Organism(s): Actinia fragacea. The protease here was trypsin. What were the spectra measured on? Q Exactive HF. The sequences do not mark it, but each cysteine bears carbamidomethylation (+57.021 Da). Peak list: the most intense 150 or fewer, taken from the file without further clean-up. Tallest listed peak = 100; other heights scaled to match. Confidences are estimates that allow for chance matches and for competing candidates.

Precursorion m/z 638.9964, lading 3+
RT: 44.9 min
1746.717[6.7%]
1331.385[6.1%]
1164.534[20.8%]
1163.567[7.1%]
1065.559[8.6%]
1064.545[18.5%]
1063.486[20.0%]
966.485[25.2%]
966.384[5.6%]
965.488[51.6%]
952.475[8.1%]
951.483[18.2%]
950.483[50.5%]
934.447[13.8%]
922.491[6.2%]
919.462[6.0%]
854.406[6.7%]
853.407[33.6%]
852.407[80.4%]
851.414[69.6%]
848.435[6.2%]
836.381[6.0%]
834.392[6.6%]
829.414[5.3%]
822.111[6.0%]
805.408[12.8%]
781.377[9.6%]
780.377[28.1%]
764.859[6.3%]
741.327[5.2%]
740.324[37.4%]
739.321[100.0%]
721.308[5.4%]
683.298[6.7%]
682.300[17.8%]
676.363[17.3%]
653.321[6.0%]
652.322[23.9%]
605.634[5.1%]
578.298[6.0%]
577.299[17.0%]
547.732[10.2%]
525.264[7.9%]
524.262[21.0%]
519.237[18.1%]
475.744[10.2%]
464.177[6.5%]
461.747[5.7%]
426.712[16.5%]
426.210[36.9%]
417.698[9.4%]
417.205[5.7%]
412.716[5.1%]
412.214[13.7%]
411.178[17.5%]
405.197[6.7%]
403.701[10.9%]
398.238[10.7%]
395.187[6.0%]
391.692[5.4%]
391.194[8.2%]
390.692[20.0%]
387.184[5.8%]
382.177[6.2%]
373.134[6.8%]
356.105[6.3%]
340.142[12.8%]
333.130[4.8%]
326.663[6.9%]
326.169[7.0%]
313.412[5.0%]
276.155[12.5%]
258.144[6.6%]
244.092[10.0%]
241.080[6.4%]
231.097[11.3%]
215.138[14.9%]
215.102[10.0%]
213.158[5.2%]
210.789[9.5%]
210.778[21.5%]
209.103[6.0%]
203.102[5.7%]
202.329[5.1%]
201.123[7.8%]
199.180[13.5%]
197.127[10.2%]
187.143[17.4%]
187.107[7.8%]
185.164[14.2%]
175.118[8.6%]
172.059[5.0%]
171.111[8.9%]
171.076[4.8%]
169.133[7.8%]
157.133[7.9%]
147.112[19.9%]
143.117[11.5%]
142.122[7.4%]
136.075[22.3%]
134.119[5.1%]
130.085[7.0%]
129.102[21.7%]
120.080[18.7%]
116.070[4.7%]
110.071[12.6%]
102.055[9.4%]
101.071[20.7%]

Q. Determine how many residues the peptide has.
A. 17 residues long.

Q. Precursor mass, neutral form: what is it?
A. With 1.00728 as the proton mass, (m/z − 1.00728) × 3 = 1913.967 Da.

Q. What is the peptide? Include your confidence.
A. MAHAIQQAVLLGYNEEK [0.99]

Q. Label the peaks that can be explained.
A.
739.321	y6
852.407	y7
851.414	b8
965.488	y8
950.483	b9
740.324	y6 13C
426.210	b8++
853.407	y7 13C
780.377	b7
966.485	y8 13C
652.322	b6
136.075	immonium Y
129.102	y1-H2O
524.262	b5
101.071	immonium Q
390.692	b7++
147.112	y1
951.483	b9 13C
519.237	y4
682.300	y5
411.178	b4
426.712	b8++ 13C
185.164	internal VL-CO
340.142	b3
110.071	immonium H
276.155	y2
143.117	internal AV-CO
475.744	b9++
244.092	internal NE
781.377	b7 13C
102.055	immonium E
417.698	b8-NH3++
171.111	internal AV
391.194	b7++ 13C
525.264	b5 13C
130.085	y1-NH3
326.663	b6++
373.134	internal NEE
405.197	y3
683.298	y5 13C
854.406	y7 13C2
834.392	b8-NH3
258.144	y2-H2O
464.177	internal GYNE
382.177	b7-NH3++
848.435	y15-NH3++
922.491	a9
653.321	b6 13C
209.103	internal AH
387.184	y3-H2O
203.102	y3++
417.205	b8-H2O++
721.308	y6-H2O
213.158	internal VL
741.327	y6 13C2

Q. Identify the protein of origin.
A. Uncharacterized protein LOC116290938 (LOC116290938, A0A6P8HMQ5, Actinia tenebrosa), residues 72 to 88.

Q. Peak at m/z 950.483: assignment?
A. Assignment for m/z 950.483: b9, i.e. the first 9 residues (MAHAIQQAV), charge 1+.

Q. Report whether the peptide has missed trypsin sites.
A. No.